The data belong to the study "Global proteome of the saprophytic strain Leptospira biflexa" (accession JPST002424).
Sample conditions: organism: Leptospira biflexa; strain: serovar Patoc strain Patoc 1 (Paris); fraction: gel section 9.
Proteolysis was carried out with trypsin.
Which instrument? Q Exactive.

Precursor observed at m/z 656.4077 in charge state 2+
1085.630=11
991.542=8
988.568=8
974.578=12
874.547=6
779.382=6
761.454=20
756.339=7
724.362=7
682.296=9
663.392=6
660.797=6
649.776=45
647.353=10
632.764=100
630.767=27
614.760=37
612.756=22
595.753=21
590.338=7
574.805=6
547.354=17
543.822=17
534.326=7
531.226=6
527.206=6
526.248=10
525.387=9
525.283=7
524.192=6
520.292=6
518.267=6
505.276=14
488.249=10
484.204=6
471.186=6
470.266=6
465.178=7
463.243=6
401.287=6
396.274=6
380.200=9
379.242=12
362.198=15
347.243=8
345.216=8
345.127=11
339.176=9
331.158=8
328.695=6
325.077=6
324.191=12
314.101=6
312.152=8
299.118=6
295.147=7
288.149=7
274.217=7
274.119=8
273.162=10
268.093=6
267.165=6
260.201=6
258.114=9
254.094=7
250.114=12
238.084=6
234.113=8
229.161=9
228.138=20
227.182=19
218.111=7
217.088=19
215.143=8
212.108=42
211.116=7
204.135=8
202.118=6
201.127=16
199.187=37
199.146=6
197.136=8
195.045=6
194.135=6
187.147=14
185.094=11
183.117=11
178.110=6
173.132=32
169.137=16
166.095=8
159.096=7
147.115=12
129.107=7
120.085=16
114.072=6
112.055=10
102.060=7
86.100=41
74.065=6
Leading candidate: LIPNLVDTVSLK (prob. 0.90)
Elemental formula: C60H106N14O18; Precursor mass error: +15.2 ppm; Intensity explained: 17%; Residues the ladder does not order: V6-D7, T8-V9
What each peak is:
immonium L/I	86.100
y1-H2O	129.107
y1	147.115
a2	199.187
b2	227.182
y2	260.201
y3	347.243
b5-NH3	534.326
y5	547.354
y7	761.454
y8	874.547
y9	988.568
y10	1085.630